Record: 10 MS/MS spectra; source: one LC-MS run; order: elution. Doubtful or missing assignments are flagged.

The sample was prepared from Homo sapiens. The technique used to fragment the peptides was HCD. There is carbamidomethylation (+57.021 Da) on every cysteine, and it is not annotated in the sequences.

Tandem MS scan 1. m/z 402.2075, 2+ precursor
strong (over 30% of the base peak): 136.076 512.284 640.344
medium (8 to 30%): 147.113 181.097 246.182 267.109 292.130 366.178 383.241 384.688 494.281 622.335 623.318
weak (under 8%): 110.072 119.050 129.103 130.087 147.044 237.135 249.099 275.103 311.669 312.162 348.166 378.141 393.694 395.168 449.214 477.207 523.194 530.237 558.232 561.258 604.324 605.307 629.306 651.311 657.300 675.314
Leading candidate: YQEHVK
Posterior probability: 99%
Order taken from the database: none
Peak identities: 136.076 = imm. Y; 512.284 = y4; 640.344 = y5; 623.318 = y5-17; 147.113 = y1; 292.130 = b2; 383.241 = y3; 246.182 = y2; 267.109 = EH internal; 366.178 = EHV internal; 622.335 = y5-18; 129.103 = y1-18; 275.103 = b2-17; 130.087 = y1-17; 558.232 = b4; 393.694 = parent-17^2; 312.162 = y5-17^2; 249.099 = EH-18 internal; 237.135 = HV internal; 395.168 = QEH internal; 110.072 = imm. H; 657.300 = b5; 311.669 = y5-18^2; 629.306 = a5; 348.166 = EHV-18 internal; 530.237 = a4

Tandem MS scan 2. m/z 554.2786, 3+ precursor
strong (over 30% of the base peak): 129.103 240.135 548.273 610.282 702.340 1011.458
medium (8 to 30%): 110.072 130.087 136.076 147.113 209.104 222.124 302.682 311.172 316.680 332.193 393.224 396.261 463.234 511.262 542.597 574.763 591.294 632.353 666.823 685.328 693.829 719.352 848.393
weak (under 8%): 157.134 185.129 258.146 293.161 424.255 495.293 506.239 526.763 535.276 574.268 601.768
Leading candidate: EKAIAHYEQQMGQK
Posterior probability: 99%
Order taken from the database: none
Peak identities: 129.103 = y1-18; 702.340 = y12^2; 548.273 = parent-18^3; 240.135 = b2-18; 1011.458 = y8; 610.282 = y10^2; 848.393 = y7; 574.763 = y9^2; 136.076 = imm. Y; 632.353 = b6-18; 311.172 = b3-18; 110.072 = imm. H; 332.193 = y3; 666.823 = y11^2; 719.352 = y6; 463.234 = y4; 147.113 = y1; 591.294 = y5; 693.829 = b12^2; 209.104 = AH internal; 316.680 = b6-18^2; 393.224 = AIAH internal; 130.087 = y1-17; 511.262 = y13^3; 258.146 = b2; 574.268 = y5-17; 424.255 = b4-18; 185.129 = AI internal; 157.134 = AI-28 internal; 526.763 = b9-18^2; 601.768 = y10-17^2; 495.293 = b5-18

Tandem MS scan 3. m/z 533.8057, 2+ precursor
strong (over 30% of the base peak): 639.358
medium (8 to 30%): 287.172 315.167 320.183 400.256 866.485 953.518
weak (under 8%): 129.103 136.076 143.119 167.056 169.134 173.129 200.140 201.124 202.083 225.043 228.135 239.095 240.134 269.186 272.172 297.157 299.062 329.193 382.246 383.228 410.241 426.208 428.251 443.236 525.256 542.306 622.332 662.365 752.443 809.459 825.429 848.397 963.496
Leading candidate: LSGGIPVNGPR
Posterior probability: 99%
Order taken from the database: P10-R11
Peak identities: 639.358 = y6; 315.167 = b4; 866.485 = y9; 400.256 = a5; 953.518 = y10; 287.172 = a4; 320.183 = y6^2; 201.124 = b2; 173.129 = a2; 428.251 = b5; 297.157 = b4-18; 443.236 = y4; 809.459 = y8; 622.332 = y6-17; 410.241 = b5-18; 752.443 = y7; 202.083 = SGG internal; 542.306 = y5; 240.134 = b3-18; 329.193 = y3; 272.172 = y2; 228.135 = GGI internal; 426.208 = y4-17

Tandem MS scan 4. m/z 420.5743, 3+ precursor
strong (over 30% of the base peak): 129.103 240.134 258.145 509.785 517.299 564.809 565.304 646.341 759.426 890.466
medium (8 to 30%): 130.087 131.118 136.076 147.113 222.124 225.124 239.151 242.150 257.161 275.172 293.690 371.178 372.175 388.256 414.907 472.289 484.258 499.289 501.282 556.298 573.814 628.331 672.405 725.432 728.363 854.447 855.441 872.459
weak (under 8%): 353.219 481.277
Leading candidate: (+42.01)-AKKMLEEIQK
Posterior probability: 99%
Order taken from the database: A1-K2
Peak identities: 129.103 = y1-18; 646.341 = y5; 890.466 = y7; 517.299 = y4; 759.426 = y6; 509.785 = y8^2; 258.145 = y2-17; 147.113 = y1; 242.150 = b2; 388.256 = y3; 275.172 = y2; 501.282 = b4; 257.161 = y2-18; 130.087 = y1-17; 872.459 = b7; 499.289 = y4-18; 628.331 = y5-18; 484.258 = b4-17; 225.124 = b2-17; 372.175 = LEE internal; 854.447 = b7-18; 353.219 = b3-17

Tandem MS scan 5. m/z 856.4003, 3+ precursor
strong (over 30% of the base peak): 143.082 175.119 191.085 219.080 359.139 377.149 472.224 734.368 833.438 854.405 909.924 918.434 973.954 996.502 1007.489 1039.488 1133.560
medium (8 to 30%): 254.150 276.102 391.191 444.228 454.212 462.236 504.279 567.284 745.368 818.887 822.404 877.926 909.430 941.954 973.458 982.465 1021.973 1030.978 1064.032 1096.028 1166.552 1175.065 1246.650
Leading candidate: SMGTINQQAM(+15.99)DQLHYVTELTDR
Posterior probability: 99%
Order taken from the database: S1-M2, D11-Q12, T17-E18, T20-D21
Peak identities: 1039.488 = y17^2; 854.405 = y14^2; 359.139 = b4-18; 996.502 = y8; 191.085 = a2; 909.924 = y15-17^2; 1133.560 = y9; 734.368 = y6; 973.954 = y16-17^2; 377.149 = b4; 219.080 = b2; 833.438 = y7; 918.434 = y15^2; 1007.489 = y17-64^2; 472.224 = b5-18; 175.119 = y1; 818.887 = y13^2; 1096.028 = y18^2; 982.465 = y16^2; 1175.065 = y20^2; 1030.978 = y17-17^2; 822.404 = y14-64^2; 276.102 = b3; 504.279 = y4; 567.284 = y9^2; 909.430 = y15-18^2; 745.368 = y12^2; 1246.650 = y10; 1166.552 = y20-17^2; 1064.032 = y18-64^2; 973.458 = y16-18^2; 391.191 = y3

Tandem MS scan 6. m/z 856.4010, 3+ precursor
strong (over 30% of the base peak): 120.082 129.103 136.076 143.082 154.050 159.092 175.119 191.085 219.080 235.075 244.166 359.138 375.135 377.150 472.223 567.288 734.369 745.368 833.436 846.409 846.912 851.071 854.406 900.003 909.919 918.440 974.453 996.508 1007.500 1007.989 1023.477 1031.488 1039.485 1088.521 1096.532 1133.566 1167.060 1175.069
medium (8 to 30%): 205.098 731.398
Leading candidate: SMGTINQQAM(+15.99)DQLHYVTELTDR
Posterior probability: 98%
Order taken from the database: S1-M2, G3-T4, N6-Q7, A9-M10, D11-L13, T17-D21
Peak identities: 1039.485 = y17^2; 1133.566 = y9; 175.119 = y1; 136.076 = imm. Y; 854.406 = y14^2; 996.508 = y8; 191.085 = a2; 734.369 = y6; 833.436 = y7; 219.080 = b2; 909.919 = y15-17^2; 359.138 = b4-18; 472.223 = b5-18; 377.150 = b4; 918.440 = y15^2; 567.288 = y9^2; 1175.069 = y20^2; 745.368 = y12^2

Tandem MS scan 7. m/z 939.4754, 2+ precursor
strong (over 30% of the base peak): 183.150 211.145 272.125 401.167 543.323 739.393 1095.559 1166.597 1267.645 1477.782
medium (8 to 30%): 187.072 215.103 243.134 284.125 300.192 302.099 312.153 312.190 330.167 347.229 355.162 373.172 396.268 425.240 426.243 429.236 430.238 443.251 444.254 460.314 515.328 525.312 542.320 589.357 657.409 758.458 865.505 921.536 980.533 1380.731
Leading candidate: VDGEPITADDYLELSLK
Posterior probability: 99%
Order taken from the database: V1-D2, Y11-L12, S15-K17
Peak identities: 1267.645 = y11; 1477.782 = y13; 739.393 = y13^2; 183.150 = PI-28 internal; 272.125 = b3; 1166.597 = y10; 401.167 = b4; 1095.559 = y9; 211.145 = PI internal; 215.103 = b2; 373.172 = a4; 302.099 = DGE internal; 187.072 = GE internal; 347.229 = y3; 312.190 = PIT internal; 330.167 = ELS internal; 460.314 = y4; 980.533 = y8; 1380.731 = y12; 312.153 = ELS-18 internal; 443.251 = LELS internal; 243.134 = LE internal; 284.125 = GEP internal; 589.357 = y5; 865.505 = y7

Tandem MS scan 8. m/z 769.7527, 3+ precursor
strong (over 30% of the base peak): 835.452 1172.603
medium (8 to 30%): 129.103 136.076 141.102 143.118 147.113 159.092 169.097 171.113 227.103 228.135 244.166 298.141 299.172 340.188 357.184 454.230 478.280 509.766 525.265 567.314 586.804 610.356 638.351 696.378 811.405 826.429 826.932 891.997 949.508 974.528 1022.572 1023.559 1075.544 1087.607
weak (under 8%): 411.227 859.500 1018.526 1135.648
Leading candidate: APEINLPGPMSLIDN(+0.98)TKGQLVV
Posterior probability: 45%
Alternatives: APEINLPGPMSLIDNTKGQ(+0.98)LVV (prob. 40%)
Positional isomers that this scan does not fully resolve.
Peak identities, assuming the first: 835.452 = y16^2; 298.141 = b3; 638.351 = b6; 974.528 = y9; 169.097 = b2; 525.265 = b5; 567.314 = PEINL internal; 340.188 = PEI internal; 1087.607 = y10; 610.356 = a6; 826.932 = y16-17^2; 891.997 = y17^2; 299.172 = GQL internal; 454.230 = PEIN internal; 826.429 = y16-18^2; 141.102 = a2; 411.227 = b4; 859.500 = y8

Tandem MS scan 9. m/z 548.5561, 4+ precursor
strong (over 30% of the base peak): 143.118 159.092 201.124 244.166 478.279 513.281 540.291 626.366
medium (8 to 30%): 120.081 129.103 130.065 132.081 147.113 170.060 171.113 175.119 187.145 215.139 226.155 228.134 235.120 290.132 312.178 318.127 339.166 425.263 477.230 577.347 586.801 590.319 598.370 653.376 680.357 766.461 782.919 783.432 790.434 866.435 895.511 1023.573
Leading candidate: QKVQLPMETLQELLDLHR
Posterior probability: 90%
Order taken from the database: Q1-L10
Peak identities: 540.291 = y4; 653.376 = y5; 766.461 = y6; 175.119 = y1; 425.263 = y3; 895.511 = y7; 1023.573 = y8; 312.178 = y2

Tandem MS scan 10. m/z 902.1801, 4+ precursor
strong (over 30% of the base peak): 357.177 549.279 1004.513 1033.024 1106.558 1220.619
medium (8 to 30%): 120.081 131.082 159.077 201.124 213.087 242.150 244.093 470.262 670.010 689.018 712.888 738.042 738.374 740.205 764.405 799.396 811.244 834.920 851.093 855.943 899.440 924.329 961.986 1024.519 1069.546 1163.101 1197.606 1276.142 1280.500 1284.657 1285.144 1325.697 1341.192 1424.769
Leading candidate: SSDCCMALLQDIFGPLEEDVKQGTFSKPGGYR
Posterior probability: 90%
Order taken from the database: S1-L8, L9-Q10, P15-L16, E18-D19, G23-F25, S26-K27, P28-R32
Peak identities: 1106.558 = y20^2; 1033.024 = y19^2; 549.279 = y5; 1004.513 = y18^2; 357.177 = LQD internal; 1220.619 = y22^2; 120.081 = imm. F; 244.093 = QD internal; 1163.101 = y21^2; 1069.546 = y10; 670.010 = y18^3; 1197.606 = y11; 738.374 = y20^3 M+1; 689.018 = y19^3; 159.077 = GT internal; 470.262 = LLQD internal; 242.150 = LQ internal; 899.440 = y16^2; 1276.142 = y23-17^2; 834.920 = y15^2; 1341.192 = y24^2; 1325.697 = y12; 738.042 = y20^3; 131.082 = GT-28 internal; 764.405 = y7; 1424.769 = y13; 1024.519 = y19-17^2; 712.888 = y13^2